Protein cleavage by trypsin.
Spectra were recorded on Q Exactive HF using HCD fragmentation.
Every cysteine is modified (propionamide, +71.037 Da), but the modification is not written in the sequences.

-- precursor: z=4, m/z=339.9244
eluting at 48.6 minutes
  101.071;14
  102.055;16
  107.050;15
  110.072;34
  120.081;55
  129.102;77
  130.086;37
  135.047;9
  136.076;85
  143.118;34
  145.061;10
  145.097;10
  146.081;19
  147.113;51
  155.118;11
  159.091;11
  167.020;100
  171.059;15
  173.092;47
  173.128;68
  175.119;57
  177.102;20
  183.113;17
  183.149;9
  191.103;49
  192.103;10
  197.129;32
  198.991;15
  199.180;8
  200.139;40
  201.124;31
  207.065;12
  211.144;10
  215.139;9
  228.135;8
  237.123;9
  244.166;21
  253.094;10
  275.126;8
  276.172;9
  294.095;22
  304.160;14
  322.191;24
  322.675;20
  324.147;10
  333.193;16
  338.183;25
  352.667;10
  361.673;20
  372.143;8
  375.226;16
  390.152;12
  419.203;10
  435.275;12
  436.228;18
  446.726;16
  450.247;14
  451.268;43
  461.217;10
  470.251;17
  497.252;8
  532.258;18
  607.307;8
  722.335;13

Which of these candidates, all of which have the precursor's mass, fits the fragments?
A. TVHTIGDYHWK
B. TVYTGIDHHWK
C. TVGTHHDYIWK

B, which is TVYTGIDHHWK.

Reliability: 0.99
Assigned peaks:
m/z 110.072: imm H
m/z 129.102: y1-H2O
m/z 130.086: y1-NH3
m/z 136.076: imm Y
m/z 147.113: y1
m/z 159.091: imm W
m/z 173.128: a2
m/z 183.113: b2-H2O
m/z 201.124: b2
m/z 304.160: y4²⁺
m/z 333.193: y2
m/z 352.667: y5-H2O²⁺
m/z 361.673: y5²⁺
m/z 390.152: int. DHH
m/z 446.726: y7²⁺
m/z 470.251: y3
m/z 497.252: y8²⁺
m/z 607.307: y4
m/z 722.335: y5